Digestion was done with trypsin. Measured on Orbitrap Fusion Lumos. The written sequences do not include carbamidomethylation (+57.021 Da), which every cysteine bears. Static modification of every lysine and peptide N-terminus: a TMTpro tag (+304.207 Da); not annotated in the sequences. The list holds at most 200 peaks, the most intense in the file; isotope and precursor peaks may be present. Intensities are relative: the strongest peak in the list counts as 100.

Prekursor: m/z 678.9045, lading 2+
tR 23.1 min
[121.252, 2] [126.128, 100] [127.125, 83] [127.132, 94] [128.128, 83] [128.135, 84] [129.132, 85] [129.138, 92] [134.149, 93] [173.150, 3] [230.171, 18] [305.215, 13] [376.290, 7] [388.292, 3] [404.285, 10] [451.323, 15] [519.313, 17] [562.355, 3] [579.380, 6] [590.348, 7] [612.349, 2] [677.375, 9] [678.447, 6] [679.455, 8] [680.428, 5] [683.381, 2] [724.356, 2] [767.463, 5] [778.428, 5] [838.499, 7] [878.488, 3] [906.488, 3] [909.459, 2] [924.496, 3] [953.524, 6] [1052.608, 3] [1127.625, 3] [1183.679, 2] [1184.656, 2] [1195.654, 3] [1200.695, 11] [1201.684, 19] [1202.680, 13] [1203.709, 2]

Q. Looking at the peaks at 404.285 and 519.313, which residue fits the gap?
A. The observed gap, 115.028, agrees with the residue mass of aspartate (D), 115.027.

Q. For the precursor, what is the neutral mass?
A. The calculation (m/z − 1.00728) × 2 returns 1355.794 Da.

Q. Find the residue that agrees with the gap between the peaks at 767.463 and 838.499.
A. Measured gap 71.036 versus residue mass 71.037: a match to alanine (A).

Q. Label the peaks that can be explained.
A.
126.128  tag reporter
127.125  tag reporter
127.132  tag reporter
128.128  tag reporter
128.135  tag reporter
129.132  tag reporter
129.138  tag reporter
134.149  tag reporter
305.215  cleaved tag
376.290  a1
404.285  b1
451.323  y1
519.313  b2
562.355  a3
579.380  y2
590.348  b3
767.463  y4
778.428  b5
838.499  y5
878.488  a6
906.488  b6
953.524  y6

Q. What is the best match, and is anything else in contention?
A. VDASTQK
Certainty: almost certain